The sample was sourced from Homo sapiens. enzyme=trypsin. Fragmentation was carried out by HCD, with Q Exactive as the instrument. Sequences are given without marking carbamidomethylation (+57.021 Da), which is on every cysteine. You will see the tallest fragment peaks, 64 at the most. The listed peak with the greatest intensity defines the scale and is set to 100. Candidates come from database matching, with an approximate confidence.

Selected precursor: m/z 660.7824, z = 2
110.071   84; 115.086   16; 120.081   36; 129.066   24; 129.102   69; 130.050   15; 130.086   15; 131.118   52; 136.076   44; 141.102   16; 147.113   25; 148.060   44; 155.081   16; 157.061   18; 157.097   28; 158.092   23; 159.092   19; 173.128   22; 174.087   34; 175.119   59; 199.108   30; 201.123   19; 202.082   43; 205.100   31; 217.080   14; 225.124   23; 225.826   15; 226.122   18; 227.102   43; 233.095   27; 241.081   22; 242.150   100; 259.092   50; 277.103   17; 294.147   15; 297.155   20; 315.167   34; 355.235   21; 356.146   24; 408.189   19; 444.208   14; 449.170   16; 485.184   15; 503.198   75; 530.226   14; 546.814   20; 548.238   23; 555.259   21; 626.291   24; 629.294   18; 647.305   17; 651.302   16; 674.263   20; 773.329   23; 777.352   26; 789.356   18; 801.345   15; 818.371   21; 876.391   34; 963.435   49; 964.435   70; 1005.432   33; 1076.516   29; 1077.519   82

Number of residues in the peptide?
12 residues long.

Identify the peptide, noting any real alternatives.
TMTDVVGNPEEE
Confidence: secure, 99%
Alternatives: n/a

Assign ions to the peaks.
130.050 → y1-H2O+
148.060 → y1+
205.100 → a2+
233.095 → b2+
259.092 → y2-H2O+
277.103 → y2+
356.146 → PEE internal
449.170 → b4+
485.184 → y4-H2O+
503.198 → y4+
530.226 → b5-H2O+
548.238 → b5+
629.294 → b6-H2O+
647.305 → b6+
674.263 → y6+
773.329 → y7+
801.345 → b8-NH3+
818.371 → b8+

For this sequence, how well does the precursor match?
The calculated m/z equals 660.7848; accordingly, the error equals -3.7 ppm.